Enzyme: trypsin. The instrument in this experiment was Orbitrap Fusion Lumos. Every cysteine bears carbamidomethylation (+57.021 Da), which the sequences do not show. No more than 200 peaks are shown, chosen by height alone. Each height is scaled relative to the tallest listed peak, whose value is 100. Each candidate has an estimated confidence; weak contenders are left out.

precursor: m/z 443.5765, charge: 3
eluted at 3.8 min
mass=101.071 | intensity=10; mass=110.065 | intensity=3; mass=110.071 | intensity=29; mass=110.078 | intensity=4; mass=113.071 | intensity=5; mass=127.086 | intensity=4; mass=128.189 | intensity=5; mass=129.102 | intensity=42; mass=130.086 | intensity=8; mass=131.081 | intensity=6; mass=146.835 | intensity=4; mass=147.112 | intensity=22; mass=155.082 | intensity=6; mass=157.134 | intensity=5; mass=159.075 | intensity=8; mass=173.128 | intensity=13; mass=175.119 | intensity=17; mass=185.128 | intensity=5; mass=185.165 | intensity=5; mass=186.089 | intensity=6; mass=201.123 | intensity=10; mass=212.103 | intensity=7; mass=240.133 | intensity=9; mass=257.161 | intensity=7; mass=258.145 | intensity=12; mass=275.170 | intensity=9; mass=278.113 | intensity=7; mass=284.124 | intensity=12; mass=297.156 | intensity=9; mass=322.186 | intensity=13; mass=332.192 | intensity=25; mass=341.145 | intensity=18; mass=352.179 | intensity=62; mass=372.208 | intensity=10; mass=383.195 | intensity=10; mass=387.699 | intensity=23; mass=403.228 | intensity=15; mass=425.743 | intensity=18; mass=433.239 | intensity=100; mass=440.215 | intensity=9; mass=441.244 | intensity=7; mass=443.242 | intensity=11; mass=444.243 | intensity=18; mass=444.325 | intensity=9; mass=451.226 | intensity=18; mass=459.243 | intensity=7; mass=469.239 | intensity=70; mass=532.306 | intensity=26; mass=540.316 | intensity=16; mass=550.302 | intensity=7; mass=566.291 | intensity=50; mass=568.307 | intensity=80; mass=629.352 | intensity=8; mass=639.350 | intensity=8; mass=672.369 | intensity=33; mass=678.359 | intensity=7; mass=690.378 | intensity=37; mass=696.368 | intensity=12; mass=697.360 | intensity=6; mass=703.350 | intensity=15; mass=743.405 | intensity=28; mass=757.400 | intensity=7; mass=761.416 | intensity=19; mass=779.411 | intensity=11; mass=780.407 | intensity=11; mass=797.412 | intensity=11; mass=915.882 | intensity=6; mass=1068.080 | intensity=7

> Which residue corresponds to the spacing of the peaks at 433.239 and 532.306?
Observed 99.067, residue mass 99.068, matched to valine (V).

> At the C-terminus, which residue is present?
Lysine, K.

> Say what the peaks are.
101.071 Q immonium, 127.086 int(GP-CO), 129.102 y1-H2O, 130.086 y1-NH3, 131.081 int(GT-CO), 147.112 y1, 155.082 int(GP), 159.075 int(GT), 173.128 int(TV-CO), 186.089 int(GQ), 201.123 int(TV), 212.103 int(GPG), 257.161 y2-H2O, 258.145 y2-NH3, 275.170 y2, 284.124 int(PGE), 322.186 b4-H2O, 332.192 y3, 341.145 int(GPGE), 372.208 y8-H2O²⁺, 383.195 int(PGEV), 433.239 y4, 441.244 a5, 451.226 b5-H2O, 469.239 b5, 532.306 y5, 540.316 a6, 550.302 b6-H2O, 568.307 b6, 639.350 b7, 672.369 y7-H2O, 678.359 b8-H2O, 690.378 y7, 696.368 b8, 743.405 y8-H2O, 761.416 y8, 779.411 b9-H2O, 797.412 b9

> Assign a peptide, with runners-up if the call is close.
KGPGEVAGTVTGQK
Confidence: firm, 99%

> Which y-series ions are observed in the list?
y1, y2, y3, y4, y5, y7 and y8.

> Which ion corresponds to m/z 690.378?
The ion observed at m/z 690.378 is y7. It represents the last 7 residues (GTVTGQK), charge 1+.

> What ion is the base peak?
m/z 433.239: y4, the last 4 residues (TGQK), charge 1+.